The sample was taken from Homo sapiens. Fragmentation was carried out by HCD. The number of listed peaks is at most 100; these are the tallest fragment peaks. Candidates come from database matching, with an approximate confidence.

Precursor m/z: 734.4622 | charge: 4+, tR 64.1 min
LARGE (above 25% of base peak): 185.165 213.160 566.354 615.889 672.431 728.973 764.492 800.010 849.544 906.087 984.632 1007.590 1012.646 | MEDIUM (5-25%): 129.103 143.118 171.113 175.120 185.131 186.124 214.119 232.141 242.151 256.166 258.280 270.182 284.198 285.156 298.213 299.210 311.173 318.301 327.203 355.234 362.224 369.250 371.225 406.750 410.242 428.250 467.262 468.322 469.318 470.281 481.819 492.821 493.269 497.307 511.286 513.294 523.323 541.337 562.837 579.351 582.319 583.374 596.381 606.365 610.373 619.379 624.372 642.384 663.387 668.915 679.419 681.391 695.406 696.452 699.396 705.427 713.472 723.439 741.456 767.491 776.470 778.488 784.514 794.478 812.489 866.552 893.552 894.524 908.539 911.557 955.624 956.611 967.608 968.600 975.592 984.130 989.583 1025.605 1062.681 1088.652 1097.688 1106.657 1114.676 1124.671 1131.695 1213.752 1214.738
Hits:
1. VLGGTLTVAVGGVLVAALLVFTVALLVRGR | very strong, 99%
Modifications: none; Molecular formula: C137H240N36O34; Calculated mass: 2933.8158 Da; Intensity explained: 76%; Cleavages seen: 23 of 29; Observed mass: 2933.820 Da; Residues the ladder does not order: V1-L2, T22-V23, A24-R28
Peak annotations: 143.12 [LG-CO internal] | 171.11 [LG internal] | 175.12 [y(1)+] | 185.17 [a(2)+] | 213.16 [b(2)+] | 214.12 [VGG internal] | 232.14 [y(2)+] | 242.15 [VAA internal] | 256.17 [AAL internal] | 270.18 [b(3)+] | 284.20 [LVA internal] | 285.16 [AVGG internal] | 298.21 [ALL internal] | 299.21 [a(4)+] | 327.20 [b(4)+] | 355.23 [LVAA internal] | 369.25 [GVLV internal] | 410.24 [b(5)-H2O+] | 428.25 [b(5)+] | 470.28 [y(4)-NH3+] | 492.82 [y(9)++] | 523.32 [b(6)-H2O+] | 541.34 [b(6)+] | 566.35 [y(10)++] | 583.37 [y(5)-NH3+] | 615.89 [y(11)++] | 624.37 [b(7)-H2O+] | 642.38 [b(7)+] | 672.43 [y(12)++] | 696.45 [y(6)-NH3+] | 723.44 [b(8)-H2O+] | 728.97 [y(13)++] | 741.46 [b(8)+] | 764.49 [y(14)++] | 767.49 [y(7)-NH3+] | 784.51 [y(7)+] | 794.48 [b(9)-H2O+] | 800.01 [y(15)++] | 812.49 [b(9)+] | 849.54 [y(16)++] | 866.55 [y(8)-NH3+] | 893.55 [b(10)-H2O+] | 906.09 [y(17)++] | 911.56 [b(10)+] | 955.62 [y(18)++] | 967.61 [y(9)-NH3+] | 984.13 [y(19)++] | 984.63 [y(9)+] | 1007.59 [b(12)-H2O+] | 1012.65 [y(20)++] | 1025.61 [b(12)+] | 1097.69 [y(22)++] | 1106.66 [b(13)-H2O+] | 1114.68 [y(10)-NH3+] | 1124.67 [b(13)+] | 1131.70 [y(10)+] | 1213.75 [y(11)-NH3+]